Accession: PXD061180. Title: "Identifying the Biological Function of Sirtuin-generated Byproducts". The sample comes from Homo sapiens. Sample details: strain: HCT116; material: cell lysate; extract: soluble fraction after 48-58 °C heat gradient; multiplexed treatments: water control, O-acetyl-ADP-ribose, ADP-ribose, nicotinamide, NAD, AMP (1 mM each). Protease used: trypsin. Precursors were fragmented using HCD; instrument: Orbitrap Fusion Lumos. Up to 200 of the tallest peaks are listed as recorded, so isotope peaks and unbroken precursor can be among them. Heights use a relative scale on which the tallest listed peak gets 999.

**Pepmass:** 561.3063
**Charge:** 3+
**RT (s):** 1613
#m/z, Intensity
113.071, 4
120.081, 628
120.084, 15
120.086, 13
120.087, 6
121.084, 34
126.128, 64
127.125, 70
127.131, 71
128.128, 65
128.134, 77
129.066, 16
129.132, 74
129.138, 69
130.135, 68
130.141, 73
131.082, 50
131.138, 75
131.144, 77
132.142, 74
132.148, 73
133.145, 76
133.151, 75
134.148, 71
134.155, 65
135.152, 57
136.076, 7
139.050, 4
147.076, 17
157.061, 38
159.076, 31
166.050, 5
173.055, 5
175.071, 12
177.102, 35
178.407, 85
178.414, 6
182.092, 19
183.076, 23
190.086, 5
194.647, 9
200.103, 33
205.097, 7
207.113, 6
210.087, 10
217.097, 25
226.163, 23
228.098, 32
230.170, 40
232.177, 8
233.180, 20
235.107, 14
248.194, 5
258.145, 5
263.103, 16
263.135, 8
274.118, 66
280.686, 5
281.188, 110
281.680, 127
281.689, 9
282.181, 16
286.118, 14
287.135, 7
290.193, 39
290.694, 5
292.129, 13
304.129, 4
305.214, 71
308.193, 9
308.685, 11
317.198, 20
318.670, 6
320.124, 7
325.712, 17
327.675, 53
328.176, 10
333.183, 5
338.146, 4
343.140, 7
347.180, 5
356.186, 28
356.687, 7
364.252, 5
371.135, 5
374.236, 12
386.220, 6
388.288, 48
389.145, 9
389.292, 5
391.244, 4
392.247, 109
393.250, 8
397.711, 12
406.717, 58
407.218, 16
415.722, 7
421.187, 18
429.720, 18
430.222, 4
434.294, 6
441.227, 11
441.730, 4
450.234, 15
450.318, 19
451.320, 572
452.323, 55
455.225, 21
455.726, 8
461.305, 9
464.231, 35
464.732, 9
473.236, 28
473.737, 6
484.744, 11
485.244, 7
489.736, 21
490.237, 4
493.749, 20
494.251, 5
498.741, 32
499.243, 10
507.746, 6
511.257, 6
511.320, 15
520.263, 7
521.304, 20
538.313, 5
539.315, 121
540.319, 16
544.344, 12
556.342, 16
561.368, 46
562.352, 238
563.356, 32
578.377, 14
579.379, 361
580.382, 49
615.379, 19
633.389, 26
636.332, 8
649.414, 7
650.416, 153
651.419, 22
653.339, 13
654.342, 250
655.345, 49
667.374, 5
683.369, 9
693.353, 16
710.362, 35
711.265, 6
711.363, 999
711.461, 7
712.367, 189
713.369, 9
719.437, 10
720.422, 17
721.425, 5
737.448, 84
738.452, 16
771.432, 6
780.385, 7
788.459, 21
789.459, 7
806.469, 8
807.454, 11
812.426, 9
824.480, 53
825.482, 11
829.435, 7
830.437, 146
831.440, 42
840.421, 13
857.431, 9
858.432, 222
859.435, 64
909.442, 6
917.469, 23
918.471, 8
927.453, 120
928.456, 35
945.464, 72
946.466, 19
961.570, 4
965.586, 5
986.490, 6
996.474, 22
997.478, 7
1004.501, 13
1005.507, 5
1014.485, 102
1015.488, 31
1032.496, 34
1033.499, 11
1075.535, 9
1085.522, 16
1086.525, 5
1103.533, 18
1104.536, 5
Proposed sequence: (+304.21)-SFDGFSSAQK(+304.21)
Certainty: confident
Also possible: none
Chemical formula: C63[13C]14H118N14[15N]4O23
Monoisotopic mass: 1680.8968 Da
Precursor error: +0.1 ppm
Bond coverage: 9 of 9
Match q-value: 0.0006
Interpreted peaks: imm(F) (120.081) | reporter ion (126.128) | reporter ion (127.125) | reporter ion (127.131) | reporter ion (128.128) | reporter ion (128.134) | reporter ion (129.132) | reporter ion (129.138) | reporter ion (130.135) | reporter ion (130.141) | int(SA-CO) (131.082) | reporter ion (131.138) | reporter ion (131.144) | reporter ion (132.142) | reporter ion (132.148) | reporter ion (133.145) | reporter ion (133.151) | reporter ion (134.148) | reporter ion (134.155) | reporter ion (135.152) | int(SS-CO) (147.076) | int(SS-H2O) (157.061) | int(SA) (159.076) | int(DG) (173.055) | int(SS) (175.071) | int(GF-CO) (177.102) | int(AQ) (200.103) | int(GF) (205.097) | int(FS-CO) (207.113) | int(FS-H2O) (217.097) | y1++ (226.163) | int(FS) (235.107) | int(FD) (263.103) | int(GFS-H2O) (274.118) | y2-NH3++ (281.680) | y2-NH3++ 13C (282.181) | int(SAQ) (287.135) | y2++ (290.193) | y2++ 13C (290.694) | int(GFS) (292.129) | cleaved tag (305.214) | y3-NH3++ (317.198) | int(FDG) (320.124) | y3++ (325.712) | a1 (364.252) | b1 (392.247) | b1 13C (393.250) | y1-NH3 (434.294) | y1 (451.320) | y1 13C (452.323) | a2 (511.320) | b2-H2O (521.304) | b2 (539.315) | b2 13C (540.319) | y2-H2O (561.368) | y2 (579.379) | y2 13C (580.382) | y3-NH3 (633.389) | b3-H2O (636.332) | y3 (650.416) | y3 13C (651.419) | b3 (654.342) | b3 13C (655.345) | a4 (683.369) | b4-H2O (693.353) | b4 (711.363) | b4 13C (712.367) | b4 13C2 (713.369) | y4-H2O (719.437) | y4-NH3 (720.422) | y4-NH3 13C (721.425) | y4 (737.448) | y4 13C (738.452) | y5-H2O (806.469) | y5-NH3 (807.454) | y5 (824.480) | y5 13C (825.482) | a5 (830.437) | a5 13C (831.440) | b5-H2O (840.421) | b5 (858.432) | b5 13C (859.435) | a6 (917.469) | a6 13C (918.471) | b6-H2O (927.453) | b6-H2O 13C (928.456) | b6 (945.464) | b6 13C (946.466) | a7 (1004.501) | a7 13C (1005.507) | b7-H2O (1014.485) | b7-H2O 13C (1015.488) | b7 (1032.496) | b7 13C (1033.499) | a8 (1075.535) | b8-H2O (1085.522) | b8-H2O 13C (1086.525) | b8 (1103.533) | b8 13C (1104.536)